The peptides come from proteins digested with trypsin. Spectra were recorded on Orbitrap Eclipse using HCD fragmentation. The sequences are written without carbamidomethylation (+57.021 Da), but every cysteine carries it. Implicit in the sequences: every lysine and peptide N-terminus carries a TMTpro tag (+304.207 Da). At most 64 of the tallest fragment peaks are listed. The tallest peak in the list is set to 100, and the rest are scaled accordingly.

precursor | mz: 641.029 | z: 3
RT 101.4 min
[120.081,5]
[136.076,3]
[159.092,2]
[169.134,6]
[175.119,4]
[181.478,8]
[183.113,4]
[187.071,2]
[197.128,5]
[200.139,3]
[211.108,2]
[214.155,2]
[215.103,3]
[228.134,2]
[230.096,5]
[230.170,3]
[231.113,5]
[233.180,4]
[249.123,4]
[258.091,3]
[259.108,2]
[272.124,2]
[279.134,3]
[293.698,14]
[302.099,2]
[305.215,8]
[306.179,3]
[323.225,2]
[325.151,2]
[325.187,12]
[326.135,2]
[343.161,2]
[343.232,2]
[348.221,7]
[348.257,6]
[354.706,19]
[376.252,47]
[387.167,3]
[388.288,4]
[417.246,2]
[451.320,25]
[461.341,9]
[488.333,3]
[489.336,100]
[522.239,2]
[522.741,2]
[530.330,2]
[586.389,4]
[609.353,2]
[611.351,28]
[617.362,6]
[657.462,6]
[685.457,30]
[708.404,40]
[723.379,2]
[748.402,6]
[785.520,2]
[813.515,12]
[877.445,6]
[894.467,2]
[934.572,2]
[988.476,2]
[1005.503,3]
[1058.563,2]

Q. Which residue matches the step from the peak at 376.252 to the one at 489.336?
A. For a gap of 113.084, the match is leucine or isoleucine (L/I), with residue mass 113.084.

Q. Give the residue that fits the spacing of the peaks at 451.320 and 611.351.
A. The spacing comes out at 160.031. That corresponds to cysteine (C) with carbamidomethylation, residue mass 160.031.

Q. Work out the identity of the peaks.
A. 451.320: y1 +K, 611.351: y2 +C, 306.179: y2++, 708.404: y3 +P, 354.706: y3++, 894.467: y5 +GE, 376.252: b1 +A, 489.336: b2 +I, 586.389: b3 +P, 685.457: b4 +V, 813.515: b5 +Q, 877.445: y5-NH3, 348.257: a1, 461.341: a2, 657.462: a4, 785.520: a5, 169.134: int PV-CO, 187.071: int GE, 197.128: int PV, 200.139: int VQ-CO, 215.103: int VD, 228.134: int VQ, 230.096: int PC-CO, 258.091: int PC, 272.124: int VDG, 302.099: int DGE, 325.187: int PVQ, 343.161: int QVD, 305.215: cleaved tag

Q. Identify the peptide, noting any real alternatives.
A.
  AIPVQVDGEPCK (very strong)

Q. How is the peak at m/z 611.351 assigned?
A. The peak at m/z 611.351 is assigned to y2, which represents the last 2 residues (CK), charge 1+.

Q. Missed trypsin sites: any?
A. It has none.

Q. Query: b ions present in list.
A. b1, b2, b3, b4 and b5.

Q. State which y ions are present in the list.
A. y1, y2, y3 and y5.